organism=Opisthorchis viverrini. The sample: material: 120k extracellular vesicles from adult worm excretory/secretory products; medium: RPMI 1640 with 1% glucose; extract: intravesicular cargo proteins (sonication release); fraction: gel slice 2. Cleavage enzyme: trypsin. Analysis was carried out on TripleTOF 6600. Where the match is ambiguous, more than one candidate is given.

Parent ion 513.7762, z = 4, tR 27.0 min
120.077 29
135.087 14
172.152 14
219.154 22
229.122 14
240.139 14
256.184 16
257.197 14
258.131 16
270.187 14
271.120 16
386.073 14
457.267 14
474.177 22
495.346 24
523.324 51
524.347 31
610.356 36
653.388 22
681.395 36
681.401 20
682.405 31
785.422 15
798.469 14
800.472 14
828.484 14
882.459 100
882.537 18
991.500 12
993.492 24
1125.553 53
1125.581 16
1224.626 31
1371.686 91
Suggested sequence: VRPGISAFVDQPFEAYKK, 90%
Molecular formula: C96H146N24O26 | Calculated mass: 2051.0840 Da | Precursor mass error: -4.0 ppm | Matched intensity: 60% | Cleavages seen: 8 of 17 | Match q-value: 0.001
Identified fragments: 785.422: y6 | 882.459: y7 | 1125.553: y9 | 1224.626: y10 | 1371.686: y11 | 256.184: b2 | 523.324: b5 | 610.356: b6 | 681.401: b7 | 828.484: b8 | 257.197: y2-H2O | 993.492: y8-NH3 | 120.077: b2-NH3^2+ | 495.346: a5 | 800.472: a8